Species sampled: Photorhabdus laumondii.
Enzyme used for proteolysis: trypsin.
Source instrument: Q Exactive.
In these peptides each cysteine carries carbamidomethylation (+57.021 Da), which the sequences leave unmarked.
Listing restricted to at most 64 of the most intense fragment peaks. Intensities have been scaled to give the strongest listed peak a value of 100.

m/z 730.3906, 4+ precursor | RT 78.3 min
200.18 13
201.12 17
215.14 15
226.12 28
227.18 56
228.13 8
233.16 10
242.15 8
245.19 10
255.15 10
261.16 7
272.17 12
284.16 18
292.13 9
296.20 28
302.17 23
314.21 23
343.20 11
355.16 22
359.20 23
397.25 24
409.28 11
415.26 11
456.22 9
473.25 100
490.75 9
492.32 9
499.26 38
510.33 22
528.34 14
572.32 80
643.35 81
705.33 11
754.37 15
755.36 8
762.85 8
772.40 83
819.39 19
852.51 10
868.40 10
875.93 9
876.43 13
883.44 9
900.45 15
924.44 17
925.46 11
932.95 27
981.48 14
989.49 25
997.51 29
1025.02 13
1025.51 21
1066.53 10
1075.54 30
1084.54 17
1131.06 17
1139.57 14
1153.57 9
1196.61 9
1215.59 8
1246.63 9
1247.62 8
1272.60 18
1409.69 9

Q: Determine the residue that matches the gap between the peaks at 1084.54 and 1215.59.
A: The gap comes to 131.05. The residue that fits is methionine (M), residue mass 131.04.

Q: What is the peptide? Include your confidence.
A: IISITLQTALNIIDHGMSPQEAVNSPR (firm)

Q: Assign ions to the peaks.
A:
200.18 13 unassigned
201.12 17 internal-IS
215.14 15 internal-IT
226.12 28 internal-PQ
227.18 56 b2
228.13 8 internal-LN
233.16 10 unassigned
242.15 8 internal-LQ
245.19 10 unassigned
255.15 10 y2-17
261.16 7 unassigned
272.17 12 y2
284.16 18 internal-SIT-18
292.13 9 unassigned
296.20 28 b3-18
302.17 23 internal-SIT
314.21 23 b3
343.20 11 internal-TLQ
355.16 22 internal-PQE
359.20 23 y3
397.25 24 unassigned
409.28 11 b4-18
415.26 11 internal-ISIT
456.22 9 y4-17
473.25 100 y4
490.75 9 y9-17^2
492.32 9 unassigned
499.26 38 y9^2
510.33 22 b5-18
528.34 14 b5
572.32 80 y5
643.35 81 y6
705.33 11 y13^2
754.37 15 unassigned
755.36 8 y7-17
762.85 8 y14^2
772.40 83 y7
819.39 19 y15^2
852.51 10 unassigned
868.40 10 unassigned
875.93 9 y16^2
876.43 13 y16^2 iso1
883.44 9 y8-17
900.45 15 y8
924.44 17 y17-17^2
925.46 11 unassigned
932.95 27 y17^2
981.48 14 unassigned
989.49 25 y18^2
997.51 29 y9
1025.02 13 y19^2
1025.51 21 y19^2 iso1
1066.53 10 y10-18
1075.54 30 y20^2
1084.54 17 y10
1131.06 17 y21-17^2
1139.57 14 y21^2
1153.57 9 unassigned
1196.61 9 unassigned
1215.59 8 y11
1246.63 9 y23^2
1247.62 8 unassigned
1272.60 18 y12
1409.69 9 unassigned

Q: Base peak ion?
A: Identity of m/z 473.25: y4 - the last 4 residues (NSPR), charge 1+.